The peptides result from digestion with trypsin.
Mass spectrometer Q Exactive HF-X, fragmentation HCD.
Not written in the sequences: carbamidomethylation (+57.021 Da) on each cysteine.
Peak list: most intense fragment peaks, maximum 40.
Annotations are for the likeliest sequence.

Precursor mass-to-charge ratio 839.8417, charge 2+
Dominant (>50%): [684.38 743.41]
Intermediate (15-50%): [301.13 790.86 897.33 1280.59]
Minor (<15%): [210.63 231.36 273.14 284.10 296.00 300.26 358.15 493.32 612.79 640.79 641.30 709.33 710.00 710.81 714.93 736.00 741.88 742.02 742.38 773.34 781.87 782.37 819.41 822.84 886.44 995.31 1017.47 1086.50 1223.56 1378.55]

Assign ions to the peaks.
[(684.38, "y6"), (886.44, "y8 +SD"), (1017.47, "y9 +M"), (1378.55, "y12 +GHS[Phospho]"), (301.13, "b2 +YH"), (358.15, "b3 +G"), (995.31, "b8"), (1086.50, "y10-H3PO4"), (1223.56, "y11-H3PO4"), (1280.59, "y12-H3PO4"), (640.79, "y12-H3PO4^2"), (709.33, "y13-H3PO4^2"), (897.33, "b8-H3PO4"), (273.14, "a2"), (790.86, "precursor-H3PO4^2")]

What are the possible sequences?
YHGHS[Phospho]MSDPGVSYR[Label:13C(6)]
Match confidence: secure, 99%
Other possibilities: none found

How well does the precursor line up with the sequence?
With a calculated m/z of 839.8424, the error comes to -0.8 ppm.

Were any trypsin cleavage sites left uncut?
No site was missed.